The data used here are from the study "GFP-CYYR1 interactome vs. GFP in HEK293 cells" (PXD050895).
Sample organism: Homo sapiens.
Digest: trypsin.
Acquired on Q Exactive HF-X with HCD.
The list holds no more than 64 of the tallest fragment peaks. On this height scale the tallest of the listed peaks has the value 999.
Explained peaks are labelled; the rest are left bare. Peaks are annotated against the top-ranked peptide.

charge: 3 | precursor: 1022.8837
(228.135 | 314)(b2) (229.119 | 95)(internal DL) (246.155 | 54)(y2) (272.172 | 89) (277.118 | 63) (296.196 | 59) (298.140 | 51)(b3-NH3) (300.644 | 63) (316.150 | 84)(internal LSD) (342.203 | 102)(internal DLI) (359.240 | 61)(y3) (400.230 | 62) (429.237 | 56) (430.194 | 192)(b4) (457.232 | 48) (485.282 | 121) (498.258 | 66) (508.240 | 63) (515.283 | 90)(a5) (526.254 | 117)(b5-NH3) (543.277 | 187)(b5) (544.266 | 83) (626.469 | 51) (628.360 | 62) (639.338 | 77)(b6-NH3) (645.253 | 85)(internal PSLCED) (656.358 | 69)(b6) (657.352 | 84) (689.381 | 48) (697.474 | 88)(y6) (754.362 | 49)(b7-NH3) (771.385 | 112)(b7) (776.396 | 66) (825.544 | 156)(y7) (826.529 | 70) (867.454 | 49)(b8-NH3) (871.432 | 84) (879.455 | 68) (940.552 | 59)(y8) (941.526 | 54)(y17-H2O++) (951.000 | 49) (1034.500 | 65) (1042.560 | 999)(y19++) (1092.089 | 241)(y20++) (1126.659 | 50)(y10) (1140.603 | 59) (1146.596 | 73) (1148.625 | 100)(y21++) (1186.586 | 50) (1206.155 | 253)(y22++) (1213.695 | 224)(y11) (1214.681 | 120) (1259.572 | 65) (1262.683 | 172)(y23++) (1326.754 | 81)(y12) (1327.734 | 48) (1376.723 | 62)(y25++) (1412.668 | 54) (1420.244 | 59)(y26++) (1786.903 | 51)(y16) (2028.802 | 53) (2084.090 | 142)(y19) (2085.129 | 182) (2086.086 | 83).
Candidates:
  NLSDLIDLVPSLCEDLLSSVDQPLKIAR | high, 99%
Formula: C134H228N34O45S
Intensity explained: 67%
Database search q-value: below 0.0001
Taxon: Homo sapiens
Measured neutral mass: 3065.629 Da